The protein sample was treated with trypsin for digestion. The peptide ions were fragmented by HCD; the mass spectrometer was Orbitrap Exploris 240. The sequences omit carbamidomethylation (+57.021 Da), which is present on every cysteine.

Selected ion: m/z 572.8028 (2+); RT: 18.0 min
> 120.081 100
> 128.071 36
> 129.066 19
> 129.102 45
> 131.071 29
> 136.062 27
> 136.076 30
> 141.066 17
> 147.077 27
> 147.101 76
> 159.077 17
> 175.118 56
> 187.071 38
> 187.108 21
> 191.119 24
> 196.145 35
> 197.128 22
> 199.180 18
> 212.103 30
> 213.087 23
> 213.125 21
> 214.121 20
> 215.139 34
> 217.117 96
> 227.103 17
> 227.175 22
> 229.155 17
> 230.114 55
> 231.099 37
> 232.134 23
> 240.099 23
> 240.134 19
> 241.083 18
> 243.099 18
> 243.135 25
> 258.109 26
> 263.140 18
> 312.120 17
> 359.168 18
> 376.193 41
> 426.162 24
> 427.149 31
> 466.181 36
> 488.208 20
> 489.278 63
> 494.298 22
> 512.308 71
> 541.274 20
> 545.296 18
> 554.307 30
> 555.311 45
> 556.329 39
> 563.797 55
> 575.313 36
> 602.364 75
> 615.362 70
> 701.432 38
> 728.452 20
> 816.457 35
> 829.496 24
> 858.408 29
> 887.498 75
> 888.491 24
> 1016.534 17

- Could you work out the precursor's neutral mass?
  A neutral mass of 1143.591 Da follows from (m/z − 1.00728) × 2.

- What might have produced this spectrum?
    QEADVIISNR, 0.99

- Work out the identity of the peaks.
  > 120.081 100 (?)
> 128.071 36 (?)
> 129.066 19 (?)
> 129.102 45 (?)
> 131.071 29 (?)
> 136.062 27 (?)
> 136.076 30 (?)
> 141.066 17 (?)
> 147.077 27 (?)
> 147.101 76 (?)
> 159.077 17 (?)
> 175.118 56 (y1)
> 187.071 38 (?)
> 187.108 21 (?)
> 191.119 24 (?)
> 196.145 35 (?)
> 197.128 22 (?)
> 199.180 18 (?)
> 212.103 30 (?)
> 213.087 23 (?)
> 213.125 21 (?)
> 214.121 20 (?)
> 215.139 34 (?)
> 217.117 96 (?)
> 227.103 17 (?)
> 227.175 22 (?)
> 229.155 17 (?)
> 230.114 55 (a2)
> 231.099 37 (?)
> 232.134 23 (?)
> 240.099 23 (b2-18)
> 240.134 19 (?)
> 241.083 18 (b2-17)
> 243.099 18 (?)
> 243.135 25 (?)
> 258.109 26 (b2)
> 263.140 18 (?)
> 312.120 17 (b3-17)
> 359.168 18 (y3-17)
> 376.193 41 (y3)
> 426.162 24 (b4-18)
> 427.149 31 (b4-17)
> 466.181 36 (?)
> 488.208 20 (?)
> 489.278 63 (y4)
> 494.298 22 (?)
> 512.308 71 (?)
> 541.274 20 (?)
> 545.296 18 (?)
> 554.307 30 (?)
> 555.311 45 (?)
> 556.329 39 (?)
> 563.797 55 (prec-18^2)
> 575.313 36 (?)
> 602.364 75 (y5)
> 615.362 70 (?)
> 701.432 38 (y6)
> 728.452 20 (?)
> 816.457 35 (y7)
> 829.496 24 (?)
> 858.408 29 (?)
> 887.498 75 (y8)
> 888.491 24 (?)
> 1016.534 17 (y9)

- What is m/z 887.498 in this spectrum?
  The identity of the m/z 887.498 peak is y8: the last 8 residues (ADVIISNR), charge 1+.